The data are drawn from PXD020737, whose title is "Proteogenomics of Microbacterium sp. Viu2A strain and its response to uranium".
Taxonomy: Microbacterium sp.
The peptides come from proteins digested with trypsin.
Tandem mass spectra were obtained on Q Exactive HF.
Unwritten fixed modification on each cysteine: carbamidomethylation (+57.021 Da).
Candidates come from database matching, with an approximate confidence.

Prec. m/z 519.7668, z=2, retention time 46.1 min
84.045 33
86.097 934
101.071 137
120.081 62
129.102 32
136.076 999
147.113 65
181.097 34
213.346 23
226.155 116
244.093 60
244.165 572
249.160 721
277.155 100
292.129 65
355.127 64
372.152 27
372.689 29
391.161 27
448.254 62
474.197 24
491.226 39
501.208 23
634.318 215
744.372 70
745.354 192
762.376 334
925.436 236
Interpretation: IYQDAGFPK
How sure: 0.99
Elemental formula: C49H71N11O14; Theoretical neutral mass: 1037.5182 Da; Intensity explained: 96%; Bond coverage: 6 of 8; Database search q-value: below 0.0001
Fragment matches:
84.05 → immonium Q-NH3
86.10 → immonium L/I
101.07 → immonium Q
120.08 → immonium F
129.10 → y1-H2O
136.08 → immonium Y
147.11 → y1
226.16 → y2-H2O
244.09 → int(QD)
244.17 → y2
249.16 → a2
277.16 → b2
292.13 → int(YQ)
372.15 → int(QDAG)
372.69 → y7-H2O++
391.16 → int(DAGF)
448.25 → y4
634.32 → y6
744.37 → y7-H2O
745.35 → y7-NH3
762.38 → y7
925.44 → y8